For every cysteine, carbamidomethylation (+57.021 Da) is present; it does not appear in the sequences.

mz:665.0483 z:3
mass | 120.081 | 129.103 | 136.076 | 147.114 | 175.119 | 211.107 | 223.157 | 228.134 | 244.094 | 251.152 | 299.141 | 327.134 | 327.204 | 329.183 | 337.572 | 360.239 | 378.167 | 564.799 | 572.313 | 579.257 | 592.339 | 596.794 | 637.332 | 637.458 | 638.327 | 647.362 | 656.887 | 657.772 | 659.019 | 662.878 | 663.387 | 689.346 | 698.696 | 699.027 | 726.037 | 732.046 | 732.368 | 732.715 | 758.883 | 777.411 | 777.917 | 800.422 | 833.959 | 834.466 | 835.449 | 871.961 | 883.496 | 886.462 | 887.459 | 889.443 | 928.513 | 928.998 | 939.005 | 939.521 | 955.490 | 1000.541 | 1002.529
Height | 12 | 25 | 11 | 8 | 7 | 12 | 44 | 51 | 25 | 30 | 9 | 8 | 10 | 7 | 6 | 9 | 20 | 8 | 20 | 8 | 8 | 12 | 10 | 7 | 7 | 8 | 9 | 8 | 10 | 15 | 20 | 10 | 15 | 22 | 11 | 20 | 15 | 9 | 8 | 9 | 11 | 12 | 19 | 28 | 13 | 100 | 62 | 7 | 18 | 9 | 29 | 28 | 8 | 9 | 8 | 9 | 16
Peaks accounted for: y1+ +R at 175.119, y3+ +GK at 360.239, y5+ +PD at 572.313, y7+ +VE at 800.422, y8+ +S at 887.459, y9+ +I at 1000.541, y12++ +PVK at 662.878, y14++ +ND at 777.411, y15++ +I at 833.959, y16++ +V at 883.496, b2+ +VQ at 228.134, b3+ +V at 327.204, y17-NH3++ at 939.005, b2-NH3+ at 211.107, y14++ 13C at 777.917, y15++ 13C at 834.466
Sequence: VQVINDPVKISVEPDGKR, probability 0.90
Modifications: none
Elemental formula: C87H149N25O28
Calculated monoisotopic mass: 1992.1004 Da
Precursor error: +11.4 ppm
Cleavages seen: 10 of 17
Neutral mass: 1992.123 Da
Residues whose order the peaks leave open: V1-Q2, N5-D6, P7-K9, V12-E13, P14-D15, G16-K17

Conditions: The peptides result from digestion with trypsin. MS instrument: LTQ Orbitrap Elite | fragmentation: HCD.